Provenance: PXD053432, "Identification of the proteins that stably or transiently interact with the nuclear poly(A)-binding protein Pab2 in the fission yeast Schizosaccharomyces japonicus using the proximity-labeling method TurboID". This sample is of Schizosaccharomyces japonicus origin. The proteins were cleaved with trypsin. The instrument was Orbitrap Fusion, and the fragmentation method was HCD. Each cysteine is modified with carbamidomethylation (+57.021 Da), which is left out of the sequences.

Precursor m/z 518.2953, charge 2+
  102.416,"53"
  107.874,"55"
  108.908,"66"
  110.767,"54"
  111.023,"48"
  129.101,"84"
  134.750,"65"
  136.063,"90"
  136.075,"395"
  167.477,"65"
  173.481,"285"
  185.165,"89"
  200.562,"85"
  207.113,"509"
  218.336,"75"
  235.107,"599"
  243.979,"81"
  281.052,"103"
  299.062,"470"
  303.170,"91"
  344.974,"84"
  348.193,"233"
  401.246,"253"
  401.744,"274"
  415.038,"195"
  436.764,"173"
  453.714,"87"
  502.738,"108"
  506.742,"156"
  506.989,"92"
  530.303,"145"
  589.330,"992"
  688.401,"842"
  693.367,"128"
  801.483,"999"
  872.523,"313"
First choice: YALVAENKK (prob. 99%)
Elemental formula: C47H78N12O14
Calculated mass: 1034.5760 Da
Source protein: Thioredoxin peroxidase (pmp20, B6K3I1)
Species: Schizosaccharomyces japonicus
Precursor neutral mass: 1034.576 Da
Order taken from the database: A5-K9
Identified fragments: y1-H2O = 129.101, immonium Y = 136.075, a2 = 207.113, b2 = 235.107, b3 = 348.193, y7 2+ = 401.246, y8 2+ = 436.764, y5 = 589.330, y6 = 688.401, y7 = 801.483, y8 = 872.523